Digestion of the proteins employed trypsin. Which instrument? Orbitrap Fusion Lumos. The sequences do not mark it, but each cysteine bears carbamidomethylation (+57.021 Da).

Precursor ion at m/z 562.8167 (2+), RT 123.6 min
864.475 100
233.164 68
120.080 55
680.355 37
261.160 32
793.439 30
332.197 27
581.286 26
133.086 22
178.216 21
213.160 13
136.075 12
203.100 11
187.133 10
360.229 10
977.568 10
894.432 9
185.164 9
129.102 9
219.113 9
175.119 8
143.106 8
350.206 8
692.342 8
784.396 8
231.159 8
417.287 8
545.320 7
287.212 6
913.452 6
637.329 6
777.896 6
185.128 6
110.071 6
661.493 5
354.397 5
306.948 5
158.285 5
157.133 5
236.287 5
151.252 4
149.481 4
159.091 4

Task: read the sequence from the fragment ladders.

Precursor: m/z 562.8167; charge: 2+; neutral mass: 1123.619 Da.

Start at 19.018 (water plus a proton) and follow the y series from the C-terminus:
y1 175.119: +156.101 = R
y? 581.286: +406.167 = a gap (residues unknown)
y? 680.355: +99.069 = V
y? 793.439: +113.084 = L/I
y? 864.475: +71.036 = A
y? 977.568: +113.093 = L/I
Taking the last y ion from MH+ leaves 147.06 = F

Starting from a proton (1.007), the b series reads from the N-terminus:
b2 261.160: +260.153 = maybe F + L/I; order not shown
b3 332.197: +71.037 = A

Reading, N- to C-terminus: FLALV[406.167]R (unresolved stretches are given as masses). L is written for L/I.

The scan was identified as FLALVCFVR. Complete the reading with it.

406.167 = C(+57.02)FV (calculated 406.167)
Total: 1123.621 Da calculated, 1123.619 Da from the precursor.

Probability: 0.99
Explained peaks:
y7+ 864.475
a2+ 233.164
imm F 120.080
y5+ 680.355
b2+ 261.160
y6+ 793.439
b3+ 332.197
y4+ 581.286
internal LV 213.160
y8+ 977.568
internal LV-CO 185.164
y1+ 175.119
internal LA 185.128
internal LA-CO 157.133